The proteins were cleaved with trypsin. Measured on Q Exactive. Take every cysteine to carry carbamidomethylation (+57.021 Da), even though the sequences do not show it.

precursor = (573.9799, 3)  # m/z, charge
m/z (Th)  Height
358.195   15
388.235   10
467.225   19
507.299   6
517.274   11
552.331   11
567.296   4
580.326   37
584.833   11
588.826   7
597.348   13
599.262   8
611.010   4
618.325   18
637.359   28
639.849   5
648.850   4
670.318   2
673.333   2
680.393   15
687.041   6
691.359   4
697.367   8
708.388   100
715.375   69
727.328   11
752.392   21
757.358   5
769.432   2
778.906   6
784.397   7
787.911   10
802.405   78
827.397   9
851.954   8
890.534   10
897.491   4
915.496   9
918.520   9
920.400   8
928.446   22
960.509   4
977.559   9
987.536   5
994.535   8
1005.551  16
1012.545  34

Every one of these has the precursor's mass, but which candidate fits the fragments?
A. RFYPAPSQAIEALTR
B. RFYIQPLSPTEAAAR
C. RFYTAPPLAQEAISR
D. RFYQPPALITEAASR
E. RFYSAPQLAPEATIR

Option B, RFYIQPLSPTEAAAR.

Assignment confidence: high
Assignments:
y7 2+ 358.195
y4 388.235
y5 517.274
a4 552.331
b4 580.326
y6 618.325
a5 680.393
b5-NH3 691.359
y7-H2O 697.367
b5 708.388
y7 715.375
y8-H2O 784.397
y8 802.405
y9-H2O 897.491
y9 915.496
b7 918.520
a8 977.559
b8-H2O 987.536
y10-H2O 994.535
b8 1005.551
y10 1012.545